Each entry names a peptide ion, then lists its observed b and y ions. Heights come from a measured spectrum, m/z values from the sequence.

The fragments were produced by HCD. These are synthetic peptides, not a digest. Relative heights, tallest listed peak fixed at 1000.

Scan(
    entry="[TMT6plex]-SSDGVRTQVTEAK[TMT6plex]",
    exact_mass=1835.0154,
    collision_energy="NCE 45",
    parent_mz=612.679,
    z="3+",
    data=[(317.202, 240, "b1"), (376.276, 540, "y1"), (404.234, 170, "b2"), (416.230, 130, "b6^2"), (447.313, 600, "y2"), (519.261, 1000, "b3"), (530.783, 60, "b8^2"), (576.283, 770, "b4"), (576.355, 180, "y3"), (630.841, 50, "b10^2"), (659.388, 490, "y10^2"), (675.351, 490, "b5"), (677.403, 650, "y4"), (695.362, 150, "b11^2"), (776.472, 220, "y5"), (831.452, 110, "b6"), (904.530, 70, "y6"), (1005.578, 100, "y7"), (1159.627, 120, "b9")]
)

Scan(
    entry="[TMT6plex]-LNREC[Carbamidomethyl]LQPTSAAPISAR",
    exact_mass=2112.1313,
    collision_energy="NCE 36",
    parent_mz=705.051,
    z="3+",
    data=[(175.119, 360, "y1"), (246.156, 30, "y2"), (272.166, 50, "y5^2"), (307.203, 50, "b3^2"), (333.188, 40, "y3"), (343.254, 40, "b1"), (371.724, 60, "b4^2"), (446.272, 10, "y4"), (451.739, 100, "b5^2"), (457.297, 30, "b2"), (485.769, 70, "y10^2"), (508.281, 140, "b6^2"), (543.325, 300, "y5"), (549.799, 10, "y11^2"), (572.311, 690, "b7^2"), (613.398, 10, "b3"), (614.362, 150, "y6"), (620.837, 60, "b8^2"), (671.361, 140, "b9^2"), (685.399, 150, "y7"), (714.877, 190, "b10^2"), (750.396, 350, "b11^2"), (772.431, 340, "y8"), (785.914, 490, "b12^2"), (834.440, 30, "b13^2"), (873.479, 230, "y9"), (885.949, 50, "y16^2"), (890.982, 50, "b14^2"), (902.472, 40, "b5"), (934.499, 50, "b15^2"), (970.017, 80, "b16^2"), (970.532, 1000, "y10"), (1015.556, 70, "b6"), (1098.590, 100, "y11"), (1143.614, 190, "b7"), (1211.674, 30, "y12"), (1371.705, 40, "y13"), (1499.784, 20, "b11"), (1500.748, 30, "y14"), (1570.821, 40, "b12")]
)

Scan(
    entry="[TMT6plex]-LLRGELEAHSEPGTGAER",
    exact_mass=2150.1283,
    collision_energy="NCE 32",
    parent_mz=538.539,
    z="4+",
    data=[(175.119, 90, "y1"), (306.723, 20, "b3^2"), (343.254, 10, "b1"), (344.175, 710, "y7^2"), (375.199, 20, "y3"), (399.755, 20, "b5^2"), (416.914, 420, "b9^3"), (432.220, 130, "y4"), (445.924, 440, "b10^3"), (456.297, 10, "b6^2"), (488.938, 640, "b11^3"), (520.741, 20, "y10^2"), (520.819, 340, "b7^2"), (533.268, 130, "y5"), (540.297, 50, "b13^3"), (556.260, 40, "y11^2"), (556.337, 660, "b8^2"), (590.289, 240, "y6"), (592.986, 20, "b15^3"), (616.665, 10, "b16^3"), (624.867, 290, "b9^2"), (659.680, 20, "b17^3"), (668.383, 130, "b10^2"), (687.342, 1000, "y7"), (732.904, 350, "b11^2"), (816.385, 60, "y8"), (903.417, 90, "y9"), (1040.630, 20, "b7"), (1111.667, 30, "b8")]
)

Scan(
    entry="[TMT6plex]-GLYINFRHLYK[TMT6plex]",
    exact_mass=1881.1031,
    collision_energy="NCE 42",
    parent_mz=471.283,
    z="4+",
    data=[(287.192, 360, "b1"), (376.276, 420, "y1"), (395.245, 70, "y4^2"), (400.276, 1000, "b2"), (473.295, 50, "y5^2"), (539.339, 460, "y2"), (546.829, 80, "y6^2"), (547.321, 240, "b7^2"), (563.339, 490, "b3"), (603.851, 240, "y7^2"), (615.851, 40, "b8^2"), (652.423, 140, "y3"), (660.393, 90, "y8^2"), (676.423, 90, "b4"), (789.482, 90, "y4"), (790.466, 90, "b5"), (937.534, 40, "b6")]
)

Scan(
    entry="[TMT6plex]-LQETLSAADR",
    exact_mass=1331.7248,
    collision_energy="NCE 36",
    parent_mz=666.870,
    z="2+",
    data=[(175.119, 1000, "y1"), (290.146, 40, "y2"), (343.254, 340, "b1"), (361.183, 40, "y3"), (432.220, 60, "y4"), (471.313, 200, "b2"), (519.252, 90, "y5"), (600.355, 260, "b3"), (632.336, 70, "y6"), (701.403, 300, "b4"), (733.384, 220, "y7"), (814.487, 200, "b5"), (862.427, 140, "y8"), (901.519, 190, "b6"), (972.556, 120, "b7"), (990.485, 350, "y9"), (1043.593, 90, "b8"), (1158.620, 410, "b9")]
)

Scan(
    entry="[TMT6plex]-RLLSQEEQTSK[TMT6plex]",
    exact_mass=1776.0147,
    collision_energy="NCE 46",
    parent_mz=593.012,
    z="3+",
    data=[(193.639, 270, "b1^2"), (250.181, 60, "b2^2"), (306.723, 60, "b3^2"), (350.239, 180, "b4^2"), (376.276, 690, "y1"), (386.271, 250, "b1"), (414.269, 280, "b5^2"), (463.308, 1000, "y2"), (478.790, 420, "b6^2"), (499.355, 70, "b2"), (543.311, 250, "b7^2"), (564.355, 720, "y3"), (607.341, 80, "b8^2"), (612.439, 70, "b3"), (692.414, 180, "y4"), (699.471, 190, "b4"), (821.457, 100, "y5"), (827.530, 150, "b5"), (950.499, 50, "y6"), (956.573, 170, "b6"), (1085.615, 160, "b7"), (1165.590, 20, "y8"), (1213.674, 30, "b8")]
)

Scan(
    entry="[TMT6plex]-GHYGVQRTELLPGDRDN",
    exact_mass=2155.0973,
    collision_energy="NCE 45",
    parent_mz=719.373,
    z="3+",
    data=[(133.061, 150, "y1"), (212.629, 70, "b2^2"), (248.088, 70, "y2"), (287.192, 400, "b1"), (294.161, 120, "b3^2"), (322.671, 580, "b4^2"), (372.206, 70, "b5^2"), (404.189, 290, "y3"), (424.251, 1000, "b2"), (436.235, 170, "b6^2"), (514.285, 90, "b7^2"), (576.237, 70, "y5"), (587.314, 340, "b3"), (629.331, 710, "b9^2"), (644.335, 630, "b4"), (673.290, 290, "y6"), (685.873, 200, "b10^2"), (742.415, 110, "b11^2"), (743.404, 240, "b5"), (785.403, 70, "y14^2"), (786.374, 70, "y7"), (871.462, 120, "b6"), (876.965, 60, "b14^2"), (899.458, 100, "y8"), (1028.501, 50, "y9"), (1129.548, 40, "y10")]
)

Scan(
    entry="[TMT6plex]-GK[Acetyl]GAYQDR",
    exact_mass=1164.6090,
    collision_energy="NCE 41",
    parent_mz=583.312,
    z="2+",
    data=[(175.119, 1000, "y1"), (287.192, 90, "b1"), (290.146, 50, "y2"), (418.204, 50, "y3"), (457.297, 120, "b2"), (514.319, 250, "b3"), (581.268, 30, "y4"), (585.356, 500, "b4"), (709.326, 120, "y6"), (748.419, 200, "b5"), (876.478, 40, "b6"), (879.432, 40, "y7")]
)

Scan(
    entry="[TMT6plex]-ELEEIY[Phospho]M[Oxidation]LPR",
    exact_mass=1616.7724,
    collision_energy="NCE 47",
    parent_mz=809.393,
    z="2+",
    data=[(175.119, 550, "y1"), (272.172, 760, "y2"), (359.213, 880, "b1"), (385.256, 180, "y3"), (472.297, 340, "b2"), (601.339, 590, "b3"), (730.382, 1000, "b4"), (843.466, 370, "b5"), (1086.496, 90, "b6")]
)

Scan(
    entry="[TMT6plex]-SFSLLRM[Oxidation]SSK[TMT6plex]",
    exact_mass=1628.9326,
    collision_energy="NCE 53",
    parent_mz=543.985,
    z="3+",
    data=[(317.202, 450, "b1"), (376.276, 320, "y1"), (463.308, 420, "y2"), (464.271, 420, "b2"), (467.290, 40, "b6^2"), (550.340, 230, "y3"), (551.303, 1000, "b3"), (664.387, 390, "b4"), (777.471, 130, "b5")]
)

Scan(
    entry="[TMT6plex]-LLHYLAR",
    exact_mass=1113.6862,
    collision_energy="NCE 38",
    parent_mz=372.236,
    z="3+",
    data=[(175.119, 380, "y1"), (246.156, 150, "y2"), (297.202, 50, "b3^2"), (330.185, 50, "y5^2"), (343.254, 1000, "b1"), (359.240, 320, "y3"), (456.338, 690, "b2"), (522.303, 400, "y4"), (593.397, 70, "b3"), (659.362, 40, "y5"), (772.446, 10, "y6")]
)